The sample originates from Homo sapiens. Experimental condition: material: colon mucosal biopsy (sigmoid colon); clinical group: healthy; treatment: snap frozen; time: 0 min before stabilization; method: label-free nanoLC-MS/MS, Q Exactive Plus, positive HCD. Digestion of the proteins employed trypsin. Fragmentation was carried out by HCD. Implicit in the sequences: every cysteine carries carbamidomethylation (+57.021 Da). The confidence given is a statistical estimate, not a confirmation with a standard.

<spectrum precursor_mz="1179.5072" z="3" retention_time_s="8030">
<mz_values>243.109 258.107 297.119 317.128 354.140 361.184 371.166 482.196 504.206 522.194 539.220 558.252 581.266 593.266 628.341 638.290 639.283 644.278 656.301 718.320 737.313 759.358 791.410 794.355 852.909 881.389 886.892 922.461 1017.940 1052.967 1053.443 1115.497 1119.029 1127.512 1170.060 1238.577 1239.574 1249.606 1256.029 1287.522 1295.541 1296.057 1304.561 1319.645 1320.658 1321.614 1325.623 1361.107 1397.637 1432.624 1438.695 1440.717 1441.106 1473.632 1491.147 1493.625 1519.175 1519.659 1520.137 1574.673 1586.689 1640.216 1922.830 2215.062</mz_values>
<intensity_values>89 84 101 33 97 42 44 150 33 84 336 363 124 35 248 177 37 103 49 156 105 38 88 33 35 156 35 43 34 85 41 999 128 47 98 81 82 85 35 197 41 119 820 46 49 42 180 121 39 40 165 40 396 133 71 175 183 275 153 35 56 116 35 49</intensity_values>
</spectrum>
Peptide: EQGGQGVCLPNYEATCWLWGDPHYHSFDGR
Estimated probability: 0.99
Alternative assignments: none
Elemental formula: C156H214N44O48S2 | Calculated mass: 3535.5099 Da | Intensity explained: 66% | Backbone bonds with an ion: 15 of 29 | Protein match: IgGFc-binding protein (FCGBP, Q9Y6R7) | Organism: Homo sapiens | Neutral mass: 3535.500 Da | Order not fixed by the main ion series: E1-Q2, G3-Q5, G6-V7, N11-E13, A14-C16, G20-D21, P22-H23, S26-R30
Peak labels: 243.109 (int(QGG)), 258.107 (b2), 297.119 (b3-H2O), 317.128 (int(GVC)), 354.140 (b4-H2O), 371.166 (int(QGGQ)), 482.196 (b5-H2O), 504.206 (int(PNYE)), 539.220 (b6-H2O), 558.252 (y9(2+)), 581.266 (y5), 638.290 (b7-H2O), 639.283 (b7-NH3), 644.278 (y11(2+)), 656.301 (b7), 718.320 (y6), 737.313 (y12(2+)), 881.389 (y7), 886.892 (y14(2+)), 1052.967 (y17(2+)), 1115.497 (y9), 1256.029 (y20(2+)), 1295.541 (y21-H2O(2+)), 1296.057 (y21-NH3(2+)), 1304.561 (y21(2+)), 1361.107 (y22(2+)), 1432.624 (b13), 1441.106 (y23(2+)), 1473.632 (y12), 1519.175 (y25(2+)), 1574.673 (y26-NH3(2+)), 1586.689 (y13), 1640.216 (y28(2+))